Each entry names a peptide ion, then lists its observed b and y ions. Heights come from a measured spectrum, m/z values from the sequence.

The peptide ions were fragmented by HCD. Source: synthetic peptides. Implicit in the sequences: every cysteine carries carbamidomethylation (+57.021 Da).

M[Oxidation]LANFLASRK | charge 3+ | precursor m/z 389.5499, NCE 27
147.113 : 20 <y1>
195.627 : 14 <y3^2>
231.145 : 107 <y4^2>
261.127 : 46 <b2>
287.687 : 42 <y5^2>
303.214 : 13 <y2>
332.164 : 28 <b3>
361.221 : 46 <y6^2>
390.246 : 211 <y3>
418.243 : 66 <y7^2>
446.207 : 77 <b4>
453.761 : 174 <y8^2>
461.283 : 999 <y4>
510.303 : 43 <y9^2>
574.367 : 137 <y5>
593.275 : 162 <b5>
721.436 : 43 <y6>
835.478 : 15 <y7>
906.516 : 3 <y8>

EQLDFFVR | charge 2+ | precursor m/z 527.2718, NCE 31
175.119 : 237 <y1>
258.108 : 200 <b2>
274.187 : 202 <y2>
284.666 : 12 <y4^2>
371.193 : 10 <b3>
398.721 : 15 <y6^2>
421.256 : 480 <y3>
486.219 : 4 <b4>
568.324 : 733 <y4>
633.288 : 3 <b5>
683.351 : 999 <y5>
796.435 : 851 <y6>
924.494 : 12 <y7>

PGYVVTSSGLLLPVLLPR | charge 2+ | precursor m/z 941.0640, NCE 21
272.172 : 364 <y2>
385.256 : 240 <y3>
417.213 : 287 <b4>
516.282 : 313 <b5>
617.329 : 131 <b6>
694.461 : 999 <y6>
791.393 : 172 <b8>
807.545 : 634 <y7>
920.629 : 334 <y8>
961.499 : 333 <b10>
1074.583 : 316 <b11>
1090.735 : 330 <y10>
1177.767 : 141 <y11>
1187.667 : 486 <b12>
1264.799 : 197 <y12>
1365.846 : 332 <y13>

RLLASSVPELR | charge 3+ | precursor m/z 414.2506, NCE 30
175.119 : 177 <y1>
227.660 : 15 <b4^2>
257.653 : 350 <y4^2>
270.192 : 12 <b2>
271.176 : 38 <b5^2>
288.203 : 303 <y2>
383.277 : 93 <b3>
417.246 : 122 <y3>
454.314 : 90 <b4>
514.298 : 999 <y4>
541.346 : 84 <b5>
613.367 : 48 <y5>
628.378 : 491 <b6>
727.446 : 62 <b7>

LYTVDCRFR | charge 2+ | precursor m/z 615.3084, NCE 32
175.119 : 123 <y1>
277.155 : 170 <b2>
319.663 : 999 <y4^2>
322.187 : 19 <y2>
377.177 : 370 <y5^2>
378.202 : 89 <b3>
426.711 : 53 <y6^2>
477.235 : 104 <y7^2>
558.766 : 80 <y8^2>
592.298 : 26 <b5>
638.319 : 140 <y4>
753.346 : 94 <y5>
852.414 : 28 <y6>
908.429 : 19 <b7>
953.462 : 31 <y7>
1055.498 : 11 <b8>